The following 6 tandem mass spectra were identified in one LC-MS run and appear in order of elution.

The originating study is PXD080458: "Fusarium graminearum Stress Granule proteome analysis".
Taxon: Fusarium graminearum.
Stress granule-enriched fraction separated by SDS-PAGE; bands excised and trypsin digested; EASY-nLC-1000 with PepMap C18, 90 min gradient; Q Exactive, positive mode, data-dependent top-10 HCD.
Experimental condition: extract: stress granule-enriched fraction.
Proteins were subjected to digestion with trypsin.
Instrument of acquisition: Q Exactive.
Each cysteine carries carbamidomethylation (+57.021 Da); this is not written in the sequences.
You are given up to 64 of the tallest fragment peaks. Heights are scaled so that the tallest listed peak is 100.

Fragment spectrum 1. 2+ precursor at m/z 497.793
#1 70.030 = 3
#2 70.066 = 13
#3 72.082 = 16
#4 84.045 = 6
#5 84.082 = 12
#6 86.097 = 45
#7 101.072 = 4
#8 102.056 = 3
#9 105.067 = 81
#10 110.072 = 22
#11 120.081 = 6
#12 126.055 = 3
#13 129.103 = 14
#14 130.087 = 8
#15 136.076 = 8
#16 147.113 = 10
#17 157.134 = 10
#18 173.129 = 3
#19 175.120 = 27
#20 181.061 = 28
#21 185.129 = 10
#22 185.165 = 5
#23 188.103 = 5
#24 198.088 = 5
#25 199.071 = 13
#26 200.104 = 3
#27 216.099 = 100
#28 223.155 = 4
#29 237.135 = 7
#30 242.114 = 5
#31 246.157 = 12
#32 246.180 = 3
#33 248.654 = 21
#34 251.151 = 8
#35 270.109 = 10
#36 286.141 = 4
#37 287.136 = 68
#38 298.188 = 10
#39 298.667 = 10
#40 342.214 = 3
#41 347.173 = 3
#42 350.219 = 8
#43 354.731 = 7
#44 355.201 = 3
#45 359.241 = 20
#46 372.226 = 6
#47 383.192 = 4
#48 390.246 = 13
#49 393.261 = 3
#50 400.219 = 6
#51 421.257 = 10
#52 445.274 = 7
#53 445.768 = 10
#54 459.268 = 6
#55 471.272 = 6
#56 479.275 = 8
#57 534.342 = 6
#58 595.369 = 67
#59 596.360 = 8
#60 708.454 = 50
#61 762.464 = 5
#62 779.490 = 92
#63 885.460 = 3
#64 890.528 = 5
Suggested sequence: SQALVHLAR
Confidence: near certain, 99%
Modified residues: none | Share of listed intensity explained: 73% | Source protein: Methyltransferase type 11 domain-containing protein (FUG_LOCUS431678, A0A2H3FDY1) | Order not fixed by the main ion series: S1-Q2
Fragment matches: immonium V (72.082); immonium Q-NH3 (84.045); immonium L/I (86.097); immonium Q (101.072); immonium H (110.072); internal AL-CO (157.134); y1+ (175.120); internal AL (185.129); a2+ (188.103); b2-H2O+ (198.088); b2-NH3+ (199.071); internal QA (200.104); b2+ (216.099); internal HL-CO (223.155); internal VH (237.135); y2+ (246.157); y4++ (248.654); internal HL (251.151); b3-NH3+ (270.109); b3+ (287.136); y5++ (298.188); y3-NH3+ (342.214); internal LVH (350.219); y6++ (354.731); y3+ (359.241); a4+ (372.226); b4-NH3+ (383.192); y7++ (390.246); b4+ (400.219); internal ALVH (421.257); y8-NH3++ (445.768); y4-NH3+ (479.275); y5+ (595.369); y6+ (708.454); y7-NH3+ (762.464); y7+ (779.490); y8-NH3+ (890.528)

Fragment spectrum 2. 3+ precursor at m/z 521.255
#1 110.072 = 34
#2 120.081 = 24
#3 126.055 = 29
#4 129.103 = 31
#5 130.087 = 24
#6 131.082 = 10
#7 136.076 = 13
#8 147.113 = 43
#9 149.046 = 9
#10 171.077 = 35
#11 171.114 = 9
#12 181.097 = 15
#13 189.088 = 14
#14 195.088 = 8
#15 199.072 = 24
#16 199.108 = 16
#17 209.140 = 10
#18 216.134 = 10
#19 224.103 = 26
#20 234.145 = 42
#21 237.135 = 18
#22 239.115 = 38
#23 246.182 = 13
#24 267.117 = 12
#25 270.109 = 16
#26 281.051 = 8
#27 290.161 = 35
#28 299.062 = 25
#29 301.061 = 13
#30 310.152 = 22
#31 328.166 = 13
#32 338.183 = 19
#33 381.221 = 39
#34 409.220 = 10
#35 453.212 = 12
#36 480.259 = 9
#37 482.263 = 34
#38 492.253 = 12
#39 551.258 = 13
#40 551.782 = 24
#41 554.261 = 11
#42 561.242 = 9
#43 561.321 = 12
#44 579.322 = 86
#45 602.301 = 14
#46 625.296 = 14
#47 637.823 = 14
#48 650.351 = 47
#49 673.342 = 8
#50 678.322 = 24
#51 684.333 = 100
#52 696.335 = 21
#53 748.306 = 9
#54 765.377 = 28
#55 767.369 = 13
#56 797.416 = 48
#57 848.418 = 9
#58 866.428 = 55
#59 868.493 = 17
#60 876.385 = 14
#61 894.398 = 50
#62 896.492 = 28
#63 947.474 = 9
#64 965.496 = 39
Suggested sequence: ESAATHVTDAPTFSK
Confidence: near certain, 99%
Modified residues: none | Share of listed intensity explained: 56% | Source protein: Uncharacterized protein (FUG_LOCUS431662, A0A2H3FHS0) | Order not fixed by the main ion series: E1-S2, T12-F13
Fragment matches: immonium H (110.072); immonium F (120.081); y1-H2O+ (129.103); y1-NH3+ (130.087); y1+ (147.113); internal PT-CO (171.114); internal PT-H2O (181.097); a2+ (189.088); b2-H2O+ (199.072); internal PT (199.108); internal HV-CO (209.140); y2-H2O+ (216.134); y2+ (234.145); internal HV (237.135); internal TH (239.115); b3-H2O+ (270.109); y5++ (290.161); internal ATH (310.152); internal THV (338.183); internal ATHV (409.220); internal HVTD (453.212); y4+ (482.263); y10++ (551.782); y11++ (602.301); y12++ (637.823); y6+ (650.351); y13++ (673.342); b7-H2O+ (678.322); b7+ (696.335); y7+ (765.377); y8-H2O+ (848.418); y8+ (866.428); b9-H2O+ (894.398); y9+ (965.496)

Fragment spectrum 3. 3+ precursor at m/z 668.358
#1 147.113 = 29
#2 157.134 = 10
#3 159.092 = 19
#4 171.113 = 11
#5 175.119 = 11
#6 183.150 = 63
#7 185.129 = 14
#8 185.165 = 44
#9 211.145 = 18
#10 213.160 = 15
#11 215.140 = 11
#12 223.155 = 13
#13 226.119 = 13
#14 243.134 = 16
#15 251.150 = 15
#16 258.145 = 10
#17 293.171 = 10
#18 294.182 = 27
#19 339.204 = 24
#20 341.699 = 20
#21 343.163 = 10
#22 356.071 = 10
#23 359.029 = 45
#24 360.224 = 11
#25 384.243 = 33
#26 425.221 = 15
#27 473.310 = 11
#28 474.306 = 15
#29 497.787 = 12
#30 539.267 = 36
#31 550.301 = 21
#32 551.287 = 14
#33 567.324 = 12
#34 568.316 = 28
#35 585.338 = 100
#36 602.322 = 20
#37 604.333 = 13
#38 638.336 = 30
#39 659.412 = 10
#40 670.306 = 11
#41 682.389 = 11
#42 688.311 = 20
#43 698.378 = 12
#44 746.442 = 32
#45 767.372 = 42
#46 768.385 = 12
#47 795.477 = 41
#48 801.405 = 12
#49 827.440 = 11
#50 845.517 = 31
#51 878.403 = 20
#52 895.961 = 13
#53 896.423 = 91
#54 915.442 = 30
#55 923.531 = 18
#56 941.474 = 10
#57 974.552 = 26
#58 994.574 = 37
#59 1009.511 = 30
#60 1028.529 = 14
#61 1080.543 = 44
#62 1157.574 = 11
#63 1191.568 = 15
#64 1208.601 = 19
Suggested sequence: KLNTQPIQAIEEVNMFK
Confidence: near certain, 99%
Modified residues: none | Share of listed intensity explained: 60% | Source protein: Nascent polypeptide-associated complex subunit beta (EGD1, Q4I283) | Order not fixed by the main ion series: K1-Q5
Fragment matches: y1+ (147.113); internal AI-CO (157.134); internal PI-CO (183.150); internal AI (185.129); internal PI (211.145); internal IE-CO (215.140); internal QP (226.119); internal IE (243.134); b5++ (293.171); y2+ (294.182); b3-NH3+ (339.204); b6++ (341.699); internal EVN (343.163); y3+ (425.221); b9++ (497.787); y4+ (539.267); b5-H2O+ (567.324); b5-NH3+ (568.316); b5+ (585.338); y5+ (638.336); b6+ (682.389); y6+ (767.372); b7+ (795.477); y7-H2O+ (878.403); y7+ (896.423); b8+ (923.531); b9+ (994.574); y8+ (1009.511); y9+ (1080.543); y10-NH3+ (1191.568); y10+ (1208.601)

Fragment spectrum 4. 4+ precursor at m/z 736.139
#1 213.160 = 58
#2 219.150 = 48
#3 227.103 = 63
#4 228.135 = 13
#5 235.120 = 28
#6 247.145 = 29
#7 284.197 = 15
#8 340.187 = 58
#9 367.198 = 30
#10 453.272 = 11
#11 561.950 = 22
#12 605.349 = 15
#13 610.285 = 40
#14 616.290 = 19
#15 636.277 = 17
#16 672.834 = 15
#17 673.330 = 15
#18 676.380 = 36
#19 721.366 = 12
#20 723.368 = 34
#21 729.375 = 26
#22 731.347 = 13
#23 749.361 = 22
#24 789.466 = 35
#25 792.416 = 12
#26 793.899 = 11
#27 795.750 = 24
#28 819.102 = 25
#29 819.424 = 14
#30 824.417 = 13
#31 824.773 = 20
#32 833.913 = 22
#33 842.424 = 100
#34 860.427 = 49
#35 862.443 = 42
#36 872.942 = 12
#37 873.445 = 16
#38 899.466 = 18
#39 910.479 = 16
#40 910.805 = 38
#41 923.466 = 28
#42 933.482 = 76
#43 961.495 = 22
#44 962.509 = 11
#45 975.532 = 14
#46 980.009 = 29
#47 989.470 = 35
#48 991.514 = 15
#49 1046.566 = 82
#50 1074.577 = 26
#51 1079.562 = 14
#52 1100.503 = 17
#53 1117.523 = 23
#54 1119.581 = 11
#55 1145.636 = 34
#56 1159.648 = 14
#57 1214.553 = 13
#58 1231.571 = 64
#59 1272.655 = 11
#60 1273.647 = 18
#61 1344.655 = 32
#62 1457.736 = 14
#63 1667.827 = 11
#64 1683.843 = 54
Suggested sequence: VIAADPHGSILALPELLNQEHINEGYK
Confidence: near certain, 99%
Modified residues: none | Share of listed intensity explained: 57% | Source protein: Cystathionine beta-synthase (FUG_LOCUS323920, A0A4E9E9I7) | Order not fixed by the main ion series: V1-I2, A4-D5, G8-A12, N23-E24, G25-K27
Fragment matches: b2+ (213.160); internal PE (227.103); internal LN (228.135); internal PH (235.120); b3+ (284.197); internal LPE (340.187); y3+ (367.198); internal LPEL (453.272); y14+++ (561.950); y5+ (610.285); y10++ (616.290); y11++ (672.834); y11++ isotope (673.330); y6+ (723.368); y12++ (729.375); y21+++ (792.416); y13++ (793.899); y22+++ (824.773); y14-NH3++ (833.913); y14++ (842.424); y7+ (860.427); y25+++ (910.479); y25+++ isotope (910.805); y8+ (989.470); y9-NH3+ (1100.503); y9+ (1117.523); y20++ (1119.581); b12+ (1145.636); y10-NH3+ (1214.553); y10+ (1231.571); y11+ (1344.655); y12+ (1457.736); y14+ (1683.843)

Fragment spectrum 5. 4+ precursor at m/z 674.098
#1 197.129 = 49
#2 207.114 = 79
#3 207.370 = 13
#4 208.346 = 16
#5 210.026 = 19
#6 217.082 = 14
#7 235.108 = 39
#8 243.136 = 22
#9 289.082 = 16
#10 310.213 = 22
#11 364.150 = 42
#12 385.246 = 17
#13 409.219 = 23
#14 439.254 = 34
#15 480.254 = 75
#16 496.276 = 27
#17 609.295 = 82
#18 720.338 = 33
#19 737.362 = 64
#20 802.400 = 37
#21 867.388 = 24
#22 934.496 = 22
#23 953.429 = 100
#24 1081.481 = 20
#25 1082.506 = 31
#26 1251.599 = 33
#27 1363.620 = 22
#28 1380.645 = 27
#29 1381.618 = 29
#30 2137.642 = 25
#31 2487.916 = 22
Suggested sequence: AYEILTELAPVIEGLQSEQEAAYR
Confidence: very likely, 90%
Modified residues: none | Share of listed intensity explained: 78% | Source protein: Chromosome 1, complete genome (FGRAMPH1_01T04685, A0A1C3YIQ4) | Order not fixed by the main ion series: A1-Y2, I4-I12, G14-L15, S17-E18, A22-R24
Fragment matches: internal PV (197.129); a2+ (207.114); internal SE (217.082); b2+ (235.108); internal EI (243.136); internal PVI (310.213); b3+ (364.150); y3+ (409.219); internal PVIE (439.254); y4+ (480.254); internal PVIEG (496.276); y5+ (609.295); y6-NH3+ (720.338); y6+ (737.362); b7-H2O+ (802.400); y8+ (953.429); y9+ (1081.481); y11+ (1251.599); y12-NH3+ (1363.620); y12+ (1380.645)

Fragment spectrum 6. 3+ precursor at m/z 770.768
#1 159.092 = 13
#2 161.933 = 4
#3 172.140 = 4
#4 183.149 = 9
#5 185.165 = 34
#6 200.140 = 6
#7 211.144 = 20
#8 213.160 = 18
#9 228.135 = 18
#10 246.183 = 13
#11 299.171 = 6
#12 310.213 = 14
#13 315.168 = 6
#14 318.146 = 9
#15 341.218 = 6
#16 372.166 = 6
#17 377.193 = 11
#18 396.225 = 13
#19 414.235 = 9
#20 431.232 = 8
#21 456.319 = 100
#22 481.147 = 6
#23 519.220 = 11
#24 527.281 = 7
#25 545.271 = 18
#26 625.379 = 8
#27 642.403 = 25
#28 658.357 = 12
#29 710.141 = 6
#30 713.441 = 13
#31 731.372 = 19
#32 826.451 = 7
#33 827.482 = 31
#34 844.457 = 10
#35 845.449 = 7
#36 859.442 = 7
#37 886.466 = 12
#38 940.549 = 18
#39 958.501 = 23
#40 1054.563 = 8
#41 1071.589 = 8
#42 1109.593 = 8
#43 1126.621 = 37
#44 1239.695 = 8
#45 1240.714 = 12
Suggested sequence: VLGGSPGYINLLDALNAWPLVK
Confidence: near certain, 99%
Modified residues: none | Share of listed intensity explained: 87% | Source protein: MGS-like domain-containing protein (FUG_LOCUS257926, A0A2H3FVN4) | Order not fixed by the main ion series: V1-L2, G3-S5, P6-Y8, D13-A14, P19-L20, V21-K22
Fragment matches: immonium W (159.092); internal PL-CO (183.149); a2+ (185.165); internal IN-CO (200.140); internal PL (211.144); b2+ (213.160); internal IN (228.135); y2+ (246.183); internal ALN (299.171); internal PLV (310.213); internal LGGS (315.168); internal PGY (318.146); internal INL (341.218); internal NAW (372.166); b5-H2O+ (396.225); b5+ (414.235); internal PGYI (431.232); y4+ (456.319); internal PGYIN (545.271); y5-NH3+ (625.379); y5+ (642.403); internal PGYINL (658.357); y6+ (713.441); b8+ (731.372); b9-H2O+ (826.451); y7+ (827.482); b9+ (844.457); y8+ (940.549); b10+ (958.501); b11-NH3+ (1054.563); b11+ (1071.589); y10-NH3+ (1109.593); y10+ (1126.621); y11+ (1239.695)